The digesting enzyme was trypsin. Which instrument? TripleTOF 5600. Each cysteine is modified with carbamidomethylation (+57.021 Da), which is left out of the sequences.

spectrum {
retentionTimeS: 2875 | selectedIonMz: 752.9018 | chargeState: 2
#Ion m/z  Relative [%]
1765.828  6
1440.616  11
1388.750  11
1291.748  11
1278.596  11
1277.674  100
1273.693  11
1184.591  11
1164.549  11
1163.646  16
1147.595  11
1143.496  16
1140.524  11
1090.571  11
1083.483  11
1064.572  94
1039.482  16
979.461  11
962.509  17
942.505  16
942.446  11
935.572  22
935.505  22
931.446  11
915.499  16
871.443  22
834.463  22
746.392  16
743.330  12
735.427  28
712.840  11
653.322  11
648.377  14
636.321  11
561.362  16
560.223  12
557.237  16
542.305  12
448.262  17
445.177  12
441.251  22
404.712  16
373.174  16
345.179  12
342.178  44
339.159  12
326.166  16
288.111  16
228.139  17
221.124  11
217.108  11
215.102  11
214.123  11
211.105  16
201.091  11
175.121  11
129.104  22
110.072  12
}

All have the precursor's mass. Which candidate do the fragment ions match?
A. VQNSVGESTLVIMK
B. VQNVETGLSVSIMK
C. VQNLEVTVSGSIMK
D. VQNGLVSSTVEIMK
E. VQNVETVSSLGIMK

Option E. Totals of matched b and y ions: 3 for A, 7 for B, 3 for C, 3 for D and 9 for E.

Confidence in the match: 0.99
Fragment ions: 129.104: y1-H2O | 211.105: b2-NH3 | 342.178: b3 | 345.179: int SSLG | 441.251: b4 | 448.262: y4 | 648.377: y6 | 653.322: b6-H2O | 834.463: y8 | 935.505: y9 | 1064.572: y10 | 1163.646: y11 | 1277.674: y12